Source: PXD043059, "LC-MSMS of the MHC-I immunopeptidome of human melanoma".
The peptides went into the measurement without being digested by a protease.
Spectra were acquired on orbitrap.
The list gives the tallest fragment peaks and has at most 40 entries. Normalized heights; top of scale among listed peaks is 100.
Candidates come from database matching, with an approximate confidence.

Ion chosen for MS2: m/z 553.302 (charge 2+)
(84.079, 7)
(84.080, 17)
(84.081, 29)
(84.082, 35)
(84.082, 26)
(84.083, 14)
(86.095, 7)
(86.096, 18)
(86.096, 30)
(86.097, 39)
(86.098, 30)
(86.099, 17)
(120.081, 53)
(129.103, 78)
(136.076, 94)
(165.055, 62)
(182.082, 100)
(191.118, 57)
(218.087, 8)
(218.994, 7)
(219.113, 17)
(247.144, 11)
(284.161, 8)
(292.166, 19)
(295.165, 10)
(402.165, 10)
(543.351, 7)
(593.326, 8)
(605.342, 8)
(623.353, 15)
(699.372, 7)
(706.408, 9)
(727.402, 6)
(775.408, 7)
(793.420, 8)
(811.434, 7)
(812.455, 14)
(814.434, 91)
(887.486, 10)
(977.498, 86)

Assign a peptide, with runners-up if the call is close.
1) AFYKISTLY: 99%

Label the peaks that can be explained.
182.082	y1+
295.165	y2+
887.486	y7+
219.113	b2+
623.353	b5+
811.434	b7+
706.408	y6-H2O+
605.342	b5-H2O+
793.420	b7-H2O+
191.118	a2+
84.081	imm(K-NH3)
86.096	imm(L/I)
120.081	imm(F)
136.076	imm(Y)

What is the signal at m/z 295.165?
Peak m/z 295.165 -> y2+: the last 2 residues (LY), charge 1+.

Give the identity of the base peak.
Identity of m/z 182.082: y1+ - the last residue (Y), charge 1+.

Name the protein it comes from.
DnaJ homolog subfamily C member 3 (DNAJC3, Q13217), residues 224 to 232.